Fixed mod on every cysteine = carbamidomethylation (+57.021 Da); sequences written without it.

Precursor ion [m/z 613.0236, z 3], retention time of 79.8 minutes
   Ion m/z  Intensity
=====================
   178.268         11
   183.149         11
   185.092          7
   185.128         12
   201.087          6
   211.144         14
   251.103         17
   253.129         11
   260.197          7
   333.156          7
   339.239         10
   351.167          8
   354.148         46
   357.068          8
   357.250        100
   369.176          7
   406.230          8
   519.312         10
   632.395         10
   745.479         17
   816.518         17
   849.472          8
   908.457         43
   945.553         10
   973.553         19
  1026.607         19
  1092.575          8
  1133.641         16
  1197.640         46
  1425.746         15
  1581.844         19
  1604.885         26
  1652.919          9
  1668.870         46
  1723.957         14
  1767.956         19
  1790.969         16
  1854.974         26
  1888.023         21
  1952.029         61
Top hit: IAAVTHSNNIALIIASTK
ID confidence: fairly high, 90%
Theoretical neutral mass: 1836.0469 Da | Matched intensity: 21% | Source protein: E1 ubiquitin-activating enzyme (g.42566, A0A1B6EJ56) | Residues: 174-191
Ion assignments: 908.457 [b9]; 1026.607 [y10-NH3]; 745.479 [y7]; 816.518 [y8]; 1723.957 [y17]; 185.128 [b2]; 519.312 [y5]; 632.395 [y6]; 1652.919 [y16]; 1092.575 [b11]; 406.230 [y4]

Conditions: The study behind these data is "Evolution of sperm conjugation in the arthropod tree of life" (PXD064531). Sample conditions: organism: Cuerna striata; material: spermatostyles (pooled from several males); extract: SDS-PAGE gel slice, in-gel tryptic digest; fraction: gel slice 3. The enzyme used for digestion was trypsin. The spectra were recorded on Orbitrap Fusion Lumos.